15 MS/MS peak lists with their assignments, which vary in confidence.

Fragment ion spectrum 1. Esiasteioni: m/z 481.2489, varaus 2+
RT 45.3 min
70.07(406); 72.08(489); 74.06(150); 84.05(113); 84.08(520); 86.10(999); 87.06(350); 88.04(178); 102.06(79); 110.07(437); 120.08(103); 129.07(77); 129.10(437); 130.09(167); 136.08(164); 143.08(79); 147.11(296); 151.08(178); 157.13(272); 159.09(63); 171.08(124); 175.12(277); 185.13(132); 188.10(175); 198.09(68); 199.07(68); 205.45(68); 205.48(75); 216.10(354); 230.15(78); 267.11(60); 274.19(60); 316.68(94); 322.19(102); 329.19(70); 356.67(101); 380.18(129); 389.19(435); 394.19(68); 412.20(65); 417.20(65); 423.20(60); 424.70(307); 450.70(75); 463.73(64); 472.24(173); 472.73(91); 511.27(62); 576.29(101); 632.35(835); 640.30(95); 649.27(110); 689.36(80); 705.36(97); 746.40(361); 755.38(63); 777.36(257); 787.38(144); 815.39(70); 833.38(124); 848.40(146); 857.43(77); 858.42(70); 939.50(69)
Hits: no reliable match

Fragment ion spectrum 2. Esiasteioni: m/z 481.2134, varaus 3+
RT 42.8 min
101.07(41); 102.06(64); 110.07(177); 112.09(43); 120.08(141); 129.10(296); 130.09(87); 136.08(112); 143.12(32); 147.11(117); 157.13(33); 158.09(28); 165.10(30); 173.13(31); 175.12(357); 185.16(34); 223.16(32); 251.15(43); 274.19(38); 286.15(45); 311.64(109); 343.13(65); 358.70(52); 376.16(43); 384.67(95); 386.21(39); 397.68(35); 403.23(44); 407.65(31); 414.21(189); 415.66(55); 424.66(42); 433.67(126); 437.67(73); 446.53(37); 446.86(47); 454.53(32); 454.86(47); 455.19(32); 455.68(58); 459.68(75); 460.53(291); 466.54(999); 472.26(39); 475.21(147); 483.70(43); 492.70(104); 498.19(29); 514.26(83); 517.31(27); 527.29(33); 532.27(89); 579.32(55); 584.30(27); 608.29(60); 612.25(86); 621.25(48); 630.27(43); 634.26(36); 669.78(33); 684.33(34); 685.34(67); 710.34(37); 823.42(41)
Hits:
  RAGELTEDEVER + a calcium ion in place of two protons (+37.947 Da) (site open), probability 0.90
Organism: Homo sapiens
Fragment matches: 102.06 = immonium E | 112.09 = immonium R-NH3 | 158.09 = y1-NH3 | 175.12 = y1 | 286.15 = y2-H2O | 343.13 = y5 2+ | 386.21 = a4 | 403.23 = y3 | 407.65 = y6 2+ | 414.21 = b4 | 455.68 = b8 2+ | 475.21 = parent-H2O 3+ | 514.26 = y4-H2O | 527.29 = b5 | 532.27 = y4 | 634.26 = b11 2+

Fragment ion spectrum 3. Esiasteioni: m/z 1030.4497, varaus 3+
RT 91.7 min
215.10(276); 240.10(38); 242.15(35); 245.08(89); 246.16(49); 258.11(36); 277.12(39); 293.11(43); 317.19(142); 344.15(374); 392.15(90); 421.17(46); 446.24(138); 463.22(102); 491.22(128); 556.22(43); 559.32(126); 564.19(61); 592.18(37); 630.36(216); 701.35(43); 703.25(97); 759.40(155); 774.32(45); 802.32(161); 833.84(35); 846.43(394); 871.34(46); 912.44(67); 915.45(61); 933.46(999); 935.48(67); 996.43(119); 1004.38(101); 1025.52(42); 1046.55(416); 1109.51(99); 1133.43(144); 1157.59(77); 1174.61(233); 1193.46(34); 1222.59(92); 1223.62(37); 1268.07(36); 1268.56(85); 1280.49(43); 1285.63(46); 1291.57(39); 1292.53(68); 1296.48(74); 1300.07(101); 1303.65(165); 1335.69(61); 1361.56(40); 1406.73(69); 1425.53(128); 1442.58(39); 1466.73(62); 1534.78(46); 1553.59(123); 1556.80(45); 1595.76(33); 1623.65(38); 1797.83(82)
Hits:
  VDEFPLC[Trioxidation]GHM[Oxidation]VSDEYEQLSSEALEAAR, probability 0.85
  anything else, probability 0.15
PTMs: trioxidation on C7 and oxidation on M10; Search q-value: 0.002; Organism: Homo sapiens
Fragment matches: 215.10 = b2 | 240.10 = int EQ-H2O | 242.15 = int QL | 245.08 = int DE | 246.16 = y2 | 258.11 = int EQ | 277.12 = int EF | 293.11 = int EY | 317.19 = y3 | 344.15 = b3 | 392.15 = int DEF | 421.17 = int YEQ | 446.24 = y4 | 463.22 = a4 | 491.22 = b4 | 556.22 = int PLC[Trioxidation]GH | 559.32 = y5 | 630.36 = y6 | 701.35 = b6 | 703.25 = int PLC[Trioxidation]GHM[Oxidation] | 759.40 = y7 | 846.43 = y8 | 915.45 = y9-H2O | 933.46 = y9 | 1046.55 = y10 | 1157.59 = y11-NH3 | 1174.61 = y11 | 1193.46 = b10 | 1268.07 = y23-CH4SO 2+ | 1285.63 = y12-H2O | 1291.57 = y23-NH3 2+ | 1292.53 = b11 | 1300.07 = y23 2+ | 1303.65 = y12 | 1361.56 = b12-H2O | 1466.73 = y13 | 1595.76 = y14 | 1623.65 = b14 | 1797.83 = y16

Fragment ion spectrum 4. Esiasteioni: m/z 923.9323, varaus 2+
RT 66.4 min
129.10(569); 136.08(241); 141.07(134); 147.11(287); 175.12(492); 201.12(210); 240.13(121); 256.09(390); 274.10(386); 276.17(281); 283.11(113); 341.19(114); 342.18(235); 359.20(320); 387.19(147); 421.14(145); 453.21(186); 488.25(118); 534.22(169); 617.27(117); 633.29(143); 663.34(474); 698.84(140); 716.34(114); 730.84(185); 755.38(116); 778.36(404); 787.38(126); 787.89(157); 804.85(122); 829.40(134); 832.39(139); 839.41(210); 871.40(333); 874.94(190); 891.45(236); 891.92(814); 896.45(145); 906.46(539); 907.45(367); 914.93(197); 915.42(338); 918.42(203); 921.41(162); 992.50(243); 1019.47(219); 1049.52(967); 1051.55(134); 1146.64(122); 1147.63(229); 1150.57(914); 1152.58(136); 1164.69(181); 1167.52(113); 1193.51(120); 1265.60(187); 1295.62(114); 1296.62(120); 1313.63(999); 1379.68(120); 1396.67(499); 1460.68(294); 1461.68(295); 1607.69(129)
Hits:
  GTDIM[Oxidation]YTGTLDC[Propionamide]WRK, probability 0.70
  anything else, probability 0.30
Fragment matches: 129.10 = y1-H2O | 136.08 = immonium Y | 141.07 = b2-H2O | 147.11 = y1 | 256.09 = b3-H2O | 274.10 = b3 | 359.20 = a4 | 387.19 = b4 | 488.25 = y7-NH3 2+ | 534.22 = b5 | 633.29 = b6-CH4SO | 663.34 = y4 | 698.84 = y11-CH4SO 2+ | 730.84 = y11 2+ | 755.38 = y12-CH4SO 2+ | 778.36 = y5 | 787.38 = y12 2+ | 787.89 = y12 2+ 13C | 891.45 = y6 | 891.92 = parent-CH4SO 2+ | 914.93 = parent-H2O 2+ | 915.42 = parent-NH3 2+ | 992.50 = y7 | 1049.52 = y8 | 1150.57 = y9 | 1295.62 = y10-H2O | 1296.62 = y10-NH3 | 1313.63 = y10 | 1396.67 = y11-CH4SO | 1460.68 = y11 | 1461.68 = y11 13C

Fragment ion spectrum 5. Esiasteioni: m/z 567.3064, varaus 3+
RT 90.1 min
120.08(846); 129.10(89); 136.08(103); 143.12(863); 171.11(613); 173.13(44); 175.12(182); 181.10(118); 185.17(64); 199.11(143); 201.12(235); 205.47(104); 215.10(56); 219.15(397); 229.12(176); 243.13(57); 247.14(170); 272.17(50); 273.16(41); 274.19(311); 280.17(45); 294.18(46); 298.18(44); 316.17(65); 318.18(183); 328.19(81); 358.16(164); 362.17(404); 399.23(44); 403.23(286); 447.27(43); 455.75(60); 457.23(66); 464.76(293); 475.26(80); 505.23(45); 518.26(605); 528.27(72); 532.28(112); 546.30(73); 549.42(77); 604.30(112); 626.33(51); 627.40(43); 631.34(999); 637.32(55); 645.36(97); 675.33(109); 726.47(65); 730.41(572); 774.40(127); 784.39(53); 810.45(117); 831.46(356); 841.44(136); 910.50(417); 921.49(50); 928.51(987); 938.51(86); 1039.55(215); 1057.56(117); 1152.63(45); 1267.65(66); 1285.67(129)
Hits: unidentified

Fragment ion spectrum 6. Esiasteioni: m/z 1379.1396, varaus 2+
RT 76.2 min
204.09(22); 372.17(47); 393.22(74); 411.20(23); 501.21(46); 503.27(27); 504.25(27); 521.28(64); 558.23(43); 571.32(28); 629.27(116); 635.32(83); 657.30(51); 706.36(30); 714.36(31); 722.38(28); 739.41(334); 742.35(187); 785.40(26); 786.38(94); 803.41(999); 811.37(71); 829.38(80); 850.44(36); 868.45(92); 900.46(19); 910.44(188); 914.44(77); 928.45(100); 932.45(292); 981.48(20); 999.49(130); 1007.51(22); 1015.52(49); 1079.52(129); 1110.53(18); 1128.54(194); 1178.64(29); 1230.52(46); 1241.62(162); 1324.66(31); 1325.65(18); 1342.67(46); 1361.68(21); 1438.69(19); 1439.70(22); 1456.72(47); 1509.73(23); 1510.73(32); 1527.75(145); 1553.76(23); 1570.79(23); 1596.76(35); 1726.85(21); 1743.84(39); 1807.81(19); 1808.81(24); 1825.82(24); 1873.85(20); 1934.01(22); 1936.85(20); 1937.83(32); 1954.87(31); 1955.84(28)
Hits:
  AYHEQLSVAEITNAC[Trioxidation]FEPANQM[Oxidation]VK, probability 0.90
PTMs: trioxidation on C15 and oxidation on M22; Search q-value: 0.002
Fragment matches: 372.17 = b3 | 393.22 = y3 | 501.21 = b4 | 503.27 = y4-H2O | 504.25 = y4-NH3 | 521.28 = y4 | 558.23 = int YHEQ | 571.32 = y5-CH4SO | 629.27 = b5 | 635.32 = y5 | 657.30 = int PANQM[Oxidation]V | 706.36 = y6 | 714.36 = a6 | 739.41 = y7-CH4SO | 742.35 = b6 | 786.38 = y7-NH3 | 803.41 = y7 | 811.37 = b7-H2O | 829.38 = b7 | 868.45 = y8-CH4SO | 900.46 = a8 | 910.44 = b8-H2O | 914.44 = y8-H2O | 928.45 = b8 | 932.45 = y8 | 981.48 = b9-H2O | 999.49 = b9 | 1015.52 = y9-CH4SO | 1079.52 = y9 | 1110.53 = b10-H2O | 1128.54 = b10 | 1230.52 = y10 | 1241.62 = b11 | 1324.66 = b12-H2O | 1325.65 = b12-NH3 | 1342.67 = b12 | 1438.69 = b13-H2O | 1439.70 = b13-H2O 13C | 1456.72 = b13 | 1509.73 = b14-H2O | 1510.73 = b14-NH3 | 1527.75 = b14 | 1807.81 = b16-H2O | 1808.81 = b16-H2O 13C | 1825.82 = b16 | 1936.85 = b17-H2O | 1937.83 = b17-NH3 | 1954.87 = b17

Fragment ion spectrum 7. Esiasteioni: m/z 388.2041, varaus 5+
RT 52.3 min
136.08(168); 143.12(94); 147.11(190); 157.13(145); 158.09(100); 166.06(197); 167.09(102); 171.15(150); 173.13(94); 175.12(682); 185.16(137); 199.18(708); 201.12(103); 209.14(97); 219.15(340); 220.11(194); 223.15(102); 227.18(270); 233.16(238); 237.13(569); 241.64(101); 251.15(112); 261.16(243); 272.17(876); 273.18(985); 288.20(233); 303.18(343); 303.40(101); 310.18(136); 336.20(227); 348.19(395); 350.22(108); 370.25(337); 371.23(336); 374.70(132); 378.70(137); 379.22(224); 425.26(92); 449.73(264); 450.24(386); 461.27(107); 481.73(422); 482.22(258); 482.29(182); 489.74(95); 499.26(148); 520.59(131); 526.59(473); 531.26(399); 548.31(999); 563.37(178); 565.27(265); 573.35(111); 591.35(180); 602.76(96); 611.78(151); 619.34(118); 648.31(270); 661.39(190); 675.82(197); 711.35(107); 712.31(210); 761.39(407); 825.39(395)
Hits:
  IFVGGIKEDTEEHH[Carbamidomethyl]LR, probability 0.40
  LFVGGIKEDTEEHH[Carbamidomethyl]LR, probability 0.40
  IFVGGIKEDTEEH[Carbamidomethyl]HLR, probability 0.10
Fragment matches (first sequence): 158.09 = y1-NH3 | 175.12 = y1 | 233.16 = a2 | 241.64 = y3 2+ | 261.16 = b2 | 288.20 = y2 | 310.18 = y4 2+ | 371.23 = int IKE | 374.70 = y5 2+ | 482.29 = y3 | 489.74 = y7 2+ | 526.59 = y13 3+ | 602.76 = y9-H2O 2+ | 611.78 = y9 2+ | 619.34 = y4 | 675.82 = y10 2+ | 825.39 = b14 2+

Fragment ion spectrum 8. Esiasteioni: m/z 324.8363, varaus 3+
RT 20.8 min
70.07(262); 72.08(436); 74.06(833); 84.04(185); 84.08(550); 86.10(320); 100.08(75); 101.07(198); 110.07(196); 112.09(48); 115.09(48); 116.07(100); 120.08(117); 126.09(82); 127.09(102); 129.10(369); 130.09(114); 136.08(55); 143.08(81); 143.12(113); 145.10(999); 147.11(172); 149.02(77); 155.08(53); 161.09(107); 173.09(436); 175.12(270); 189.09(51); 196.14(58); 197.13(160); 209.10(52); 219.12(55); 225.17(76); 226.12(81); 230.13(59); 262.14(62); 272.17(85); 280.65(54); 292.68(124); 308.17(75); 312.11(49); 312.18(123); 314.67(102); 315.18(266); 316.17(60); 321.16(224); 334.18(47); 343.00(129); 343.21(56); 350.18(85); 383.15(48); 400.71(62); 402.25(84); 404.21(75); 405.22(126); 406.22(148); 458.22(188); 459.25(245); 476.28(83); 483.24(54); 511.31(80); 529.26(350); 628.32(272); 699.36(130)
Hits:
  TATAVAHC[Propionamide]K, probability 0.90
PTMs: propionamide on C8; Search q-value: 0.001; Organism: Homo sapiens
Fragment matches: 72.08 = immonium V | 74.06 = y1 2+ | 84.08 = immonium K-NH3 | 110.07 = immonium H | 129.10 = y1-H2O | 130.09 = y1-NH3 | 145.10 = a2 | 147.11 = y1 | 155.08 = b2-H2O | 173.09 = b2 | 209.10 = int AH | 308.17 = int VAH | 312.11 = int HC[Propionamide] | 314.67 = y5 2+ | 321.16 = y2 | 350.18 = y6 2+ | 383.15 = int AHC[Propionamide] | 400.71 = y7 2+ | 458.22 = y3 | 529.26 = y4 | 628.32 = y5 | 699.36 = y6

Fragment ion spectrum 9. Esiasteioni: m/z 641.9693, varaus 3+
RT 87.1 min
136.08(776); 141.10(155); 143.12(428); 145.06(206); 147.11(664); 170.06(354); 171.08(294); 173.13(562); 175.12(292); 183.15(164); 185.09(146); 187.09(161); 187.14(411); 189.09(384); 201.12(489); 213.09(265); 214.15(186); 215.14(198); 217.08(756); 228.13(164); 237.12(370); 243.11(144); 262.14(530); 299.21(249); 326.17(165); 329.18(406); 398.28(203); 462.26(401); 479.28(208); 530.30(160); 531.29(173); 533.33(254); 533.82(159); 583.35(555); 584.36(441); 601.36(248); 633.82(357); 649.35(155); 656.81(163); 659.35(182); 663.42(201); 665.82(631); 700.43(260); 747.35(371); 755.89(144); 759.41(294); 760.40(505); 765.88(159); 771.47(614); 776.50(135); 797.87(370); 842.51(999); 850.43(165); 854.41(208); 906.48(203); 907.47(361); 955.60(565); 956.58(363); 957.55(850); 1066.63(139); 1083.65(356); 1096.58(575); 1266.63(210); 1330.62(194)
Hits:
  TDITYPAGFMDVISIDK plus a potassium ion in place of a proton (+37.956 Da), site not determined, probability 0.40
  anything else, probability 0.60
Fragment matches: 136.08 = immonium Y | 147.11 = y1 | 189.09 = a2 | 217.08 = b2 | 262.14 = y2 | 462.26 = y4 | 656.81 = y12-H2O 2+ | 665.82 = y12 2+ | 747.35 = y13 2+ | 797.87 = y14 2+ | 854.41 = y15 2+ | 1330.62 = y12

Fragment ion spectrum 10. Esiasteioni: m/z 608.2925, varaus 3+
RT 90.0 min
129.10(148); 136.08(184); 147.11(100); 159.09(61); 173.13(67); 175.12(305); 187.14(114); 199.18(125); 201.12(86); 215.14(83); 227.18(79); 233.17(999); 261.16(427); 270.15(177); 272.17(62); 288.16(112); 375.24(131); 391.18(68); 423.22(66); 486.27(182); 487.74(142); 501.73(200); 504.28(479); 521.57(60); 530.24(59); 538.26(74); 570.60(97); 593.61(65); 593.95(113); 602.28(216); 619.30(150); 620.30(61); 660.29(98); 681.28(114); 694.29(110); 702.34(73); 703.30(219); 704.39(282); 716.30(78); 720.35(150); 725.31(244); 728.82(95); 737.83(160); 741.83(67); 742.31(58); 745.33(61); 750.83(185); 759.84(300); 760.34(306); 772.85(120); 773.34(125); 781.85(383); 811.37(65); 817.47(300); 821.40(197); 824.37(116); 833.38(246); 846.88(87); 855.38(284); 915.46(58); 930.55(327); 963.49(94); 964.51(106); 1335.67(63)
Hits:
  LFIGGLSFETTDESLR with a potassium ion in place of a proton (+37.956 Da); the site is not settled, probability 0.90
Fragment matches: 173.13 = int LS-CO | 175.12 = y1 | 201.12 = int LS | 233.17 = a2 | 261.16 = b2 | 375.24 = y3 | 486.27 = y4-H2O | 504.28 = y4 | 570.60 = y15 3+ | 602.28 = parent-H2O 3+ | 619.30 = y5 | 702.34 = y6-H2O | 716.30 = y13-H2O 2+ | 720.35 = y6 | 725.31 = y13 2+ | 772.85 = y14-H2O 2+ | 773.34 = y14-NH3 2+ | 781.85 = y14 2+ | 817.47 = b8-H2O | 821.40 = y7 | 846.88 = y15-NH3 2+ | 855.38 = y15 2+

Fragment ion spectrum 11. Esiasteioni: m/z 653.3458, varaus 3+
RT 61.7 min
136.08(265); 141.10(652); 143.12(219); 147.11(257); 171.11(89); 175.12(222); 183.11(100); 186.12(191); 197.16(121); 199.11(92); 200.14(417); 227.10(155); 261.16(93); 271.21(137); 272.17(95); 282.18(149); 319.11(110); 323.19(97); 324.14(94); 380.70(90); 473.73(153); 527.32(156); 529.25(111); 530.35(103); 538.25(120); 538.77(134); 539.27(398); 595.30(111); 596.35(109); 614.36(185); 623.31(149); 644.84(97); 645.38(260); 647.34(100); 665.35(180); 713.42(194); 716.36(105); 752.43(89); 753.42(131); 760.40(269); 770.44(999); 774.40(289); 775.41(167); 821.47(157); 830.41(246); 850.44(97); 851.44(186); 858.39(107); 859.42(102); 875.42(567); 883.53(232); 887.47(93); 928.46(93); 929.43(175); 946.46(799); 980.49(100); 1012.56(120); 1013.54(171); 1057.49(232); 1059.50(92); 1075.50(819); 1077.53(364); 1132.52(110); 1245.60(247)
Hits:
  [Carbamidomethyl]-KILDSVGIEADDDRLNK, probability 0.75
  K[Carbamidomethyl]ILDSVGIEADDDRLNK, probability 0.15
Organism: Homo sapiens
Fragment matches (first sequence): 141.10 = b2-H2O 2+ | 143.12 = int GI-CO | 147.11 = y1 | 171.11 = int GI | 186.12 = b1 | 261.16 = y2 | 271.21 = a2 | 282.18 = b2-NH3 | 323.19 = y5 2+ | 380.70 = y6 2+ | 473.73 = y8 2+ | 527.32 = b4 | 529.25 = y9-H2O 2+ | 530.35 = y4 | 538.25 = y9 2+ | 596.35 = b5-H2O | 614.36 = b5 | 623.31 = y11 2+ | 645.38 = y5 | 647.34 = parent-H2O 3+ | 713.42 = b6 | 716.36 = y13 2+ | 752.43 = b7-H2O | 753.42 = b7-NH3 | 760.40 = y6 | 770.44 = b7 | 830.41 = y15 2+ | 858.39 = y7-NH3 | 875.42 = y7 | 883.53 = b8 | 928.46 = y8-H2O | 929.43 = y8-NH3 | 946.46 = y8 | 1012.56 = b9 | 1057.49 = y9-H2O | 1075.50 = y9 | 1245.60 = y11

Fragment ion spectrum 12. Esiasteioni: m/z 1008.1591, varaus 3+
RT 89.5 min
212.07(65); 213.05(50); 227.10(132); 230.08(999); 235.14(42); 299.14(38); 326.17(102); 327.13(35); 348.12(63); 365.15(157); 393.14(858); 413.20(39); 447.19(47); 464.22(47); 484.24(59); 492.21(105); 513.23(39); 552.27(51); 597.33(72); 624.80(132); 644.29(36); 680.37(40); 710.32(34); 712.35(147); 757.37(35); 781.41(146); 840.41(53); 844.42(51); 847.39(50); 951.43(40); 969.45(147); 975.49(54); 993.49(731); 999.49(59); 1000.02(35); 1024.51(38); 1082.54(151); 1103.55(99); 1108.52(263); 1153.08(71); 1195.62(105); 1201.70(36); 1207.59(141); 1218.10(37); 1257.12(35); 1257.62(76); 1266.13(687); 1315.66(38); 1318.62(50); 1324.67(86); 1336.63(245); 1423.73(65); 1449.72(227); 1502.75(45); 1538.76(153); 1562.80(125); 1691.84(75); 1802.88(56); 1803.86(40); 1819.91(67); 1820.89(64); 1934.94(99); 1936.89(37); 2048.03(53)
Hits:
  DNYVPEVSALDQEIIEVDPDTKEM[Dioxidation]LK, probability 0.85
  anything else, probability 0.15
PTMs: dioxidation on M24; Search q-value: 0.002; Organism: Homo sapiens
Fragment matches: 212.07 = b2-H2O | 213.05 = b2-NH3 | 227.10 = int PE | 230.08 = b2 | 326.17 = int VPE | 365.15 = a3 | 393.14 = b3 | 413.20 = int PEVS | 464.22 = a4 | 484.24 = int PEVSA | 492.21 = b4 | 552.27 = y4 | 597.33 = int PEVSAL | 680.37 = y5 | 781.41 = y6 | 975.49 = y8-H2O | 993.49 = y8 | 1024.51 = y17 2+ | 1103.55 = y19 2+ | 1108.52 = y9 | 1153.08 = y20 2+ | 1207.59 = y10 | 1257.12 = y22-H2O 2+ | 1257.62 = y22-NH3 2+ | 1266.13 = y22 2+ | 1315.66 = y23 2+ | 1318.62 = y11-H2O | 1336.63 = y11 | 1449.72 = y12 | 1562.80 = y13 | 1691.84 = y14 | 1802.88 = y15-NH3 | 1819.91 = y15 | 1934.94 = y16 | 2048.03 = y17

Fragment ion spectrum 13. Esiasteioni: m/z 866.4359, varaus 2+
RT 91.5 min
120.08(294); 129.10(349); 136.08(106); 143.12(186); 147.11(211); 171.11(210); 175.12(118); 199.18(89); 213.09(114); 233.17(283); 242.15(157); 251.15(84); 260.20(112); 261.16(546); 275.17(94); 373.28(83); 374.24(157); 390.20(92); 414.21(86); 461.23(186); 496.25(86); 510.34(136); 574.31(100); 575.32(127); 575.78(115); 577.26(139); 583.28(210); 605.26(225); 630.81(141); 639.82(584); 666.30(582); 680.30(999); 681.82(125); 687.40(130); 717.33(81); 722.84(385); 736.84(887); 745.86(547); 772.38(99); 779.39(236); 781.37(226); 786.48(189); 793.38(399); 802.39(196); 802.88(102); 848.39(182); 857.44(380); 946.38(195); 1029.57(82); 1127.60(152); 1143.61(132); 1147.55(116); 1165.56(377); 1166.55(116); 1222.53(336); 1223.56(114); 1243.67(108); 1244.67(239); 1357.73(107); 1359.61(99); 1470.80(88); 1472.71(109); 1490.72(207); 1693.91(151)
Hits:
  GLAPDLPEDLYHLIK with a calcium ion in place of two protons (+37.947 Da) (unlocalised), probability 0.90
Organism: Homo sapiens
Fragment matches: 129.10 = y1-H2O | 136.08 = immonium Y | 143.12 = a2 | 147.11 = y1 | 171.11 = b2 | 242.15 = b3 | 251.15 = int HL | 260.20 = y2 | 373.28 = y3 | 414.21 = int LYH | 510.34 = y4 | 577.26 = a6 | 605.26 = b6 | 680.30 = b12 2+ | 736.84 = b13 2+ | 745.86 = y12 2+ | 772.38 = y13-H2O 2+ | 781.37 = y13 2+ | 786.48 = y6 | 793.38 = b14 2+ | 857.44 = parent-H2O 2+ | 946.38 = b9 | 1127.60 = y9 | 1222.53 = b11 | 1472.71 = y12-H2O | 1490.72 = y12

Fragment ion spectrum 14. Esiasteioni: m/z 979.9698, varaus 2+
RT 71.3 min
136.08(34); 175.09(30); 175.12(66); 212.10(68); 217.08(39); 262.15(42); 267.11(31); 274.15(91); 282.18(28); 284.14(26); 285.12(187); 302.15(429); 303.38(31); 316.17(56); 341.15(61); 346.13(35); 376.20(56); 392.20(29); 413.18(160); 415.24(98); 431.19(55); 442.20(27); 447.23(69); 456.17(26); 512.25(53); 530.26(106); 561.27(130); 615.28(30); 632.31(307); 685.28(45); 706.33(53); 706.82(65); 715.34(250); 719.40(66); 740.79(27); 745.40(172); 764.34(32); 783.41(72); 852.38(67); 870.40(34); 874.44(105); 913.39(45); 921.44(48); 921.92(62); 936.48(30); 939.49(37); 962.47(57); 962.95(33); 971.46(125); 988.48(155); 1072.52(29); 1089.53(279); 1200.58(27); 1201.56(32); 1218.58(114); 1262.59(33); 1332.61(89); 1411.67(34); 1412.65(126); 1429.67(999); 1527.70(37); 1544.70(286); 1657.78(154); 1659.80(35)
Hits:
  VW[Oxidation]LDPNETNEIANANSR, probability 0.75
  anything else, probability 0.25
Fragment matches: 175.12 = y1 | 212.10 = int PN | 262.15 = y2 | 274.15 = a2 | 284.14 = b2-H2O | 302.15 = b2 | 316.17 = int W[Oxidation]L | 341.15 = int PNE | 376.20 = y3 | 415.24 = b3 | 431.19 = int W[Oxidation]LD | 447.23 = y4 | 456.17 = int DPNE | 512.25 = b4-H2O | 530.26 = b4 | 561.27 = y5 | 615.28 = y6-NH3 | 632.31 = y6 | 685.28 = int PNETNE | 706.33 = y13-H2O 2+ | 706.82 = y13-NH3 2+ | 715.34 = y13 2+ | 745.40 = y7 | 764.34 = y14-NH3 2+ | 870.40 = b7 | 874.44 = y8 | 921.92 = y16-NH3 2+ | 988.48 = y9 | 1089.53 = y10 | 1218.58 = y11 | 1332.61 = y12 | 1411.67 = y13-H2O | 1412.65 = y13-NH3 | 1429.67 = y13 | 1544.70 = y14 | 1657.78 = y15

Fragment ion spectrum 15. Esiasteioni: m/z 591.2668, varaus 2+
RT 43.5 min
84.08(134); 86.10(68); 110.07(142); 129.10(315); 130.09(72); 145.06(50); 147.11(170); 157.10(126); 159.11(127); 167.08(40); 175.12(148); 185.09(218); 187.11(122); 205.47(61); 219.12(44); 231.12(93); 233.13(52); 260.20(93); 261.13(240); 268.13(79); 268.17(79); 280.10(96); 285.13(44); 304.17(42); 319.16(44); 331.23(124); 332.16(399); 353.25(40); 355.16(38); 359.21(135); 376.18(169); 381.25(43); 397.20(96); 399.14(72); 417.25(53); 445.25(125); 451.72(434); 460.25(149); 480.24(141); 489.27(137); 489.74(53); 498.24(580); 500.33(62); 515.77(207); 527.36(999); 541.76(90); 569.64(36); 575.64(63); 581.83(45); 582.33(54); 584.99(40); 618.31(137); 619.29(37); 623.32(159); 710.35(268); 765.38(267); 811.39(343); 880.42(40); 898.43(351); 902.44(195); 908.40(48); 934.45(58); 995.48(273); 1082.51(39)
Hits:
  C[Trioxidation]KHFELGGDK, probability 0.90
PTMs: trioxidation on C1; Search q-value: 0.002
Fragment matches: 84.08 = immonium K-NH3 | 86.10 = immonium L/I | 110.07 = immonium H | 129.10 = y1-H2O | 130.09 = y1-NH3 | 147.11 = y1 | 280.10 = b2 | 319.16 = y3 | 376.18 = y4 | 399.14 = b3-H2O | 451.72 = y8 2+ | 489.27 = y5 | 515.77 = y9 2+ | 618.31 = y6 | 765.38 = y7 | 902.44 = y8

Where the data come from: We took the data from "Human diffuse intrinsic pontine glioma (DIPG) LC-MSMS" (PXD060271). organism=Homo sapiens. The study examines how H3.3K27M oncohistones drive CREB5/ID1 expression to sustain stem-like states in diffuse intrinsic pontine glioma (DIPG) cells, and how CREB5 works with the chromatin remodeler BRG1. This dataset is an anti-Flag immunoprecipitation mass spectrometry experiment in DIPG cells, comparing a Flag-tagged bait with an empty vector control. The digesting enzyme was trypsin. Data were collected with HCD fragmentation on Q Exactive HF.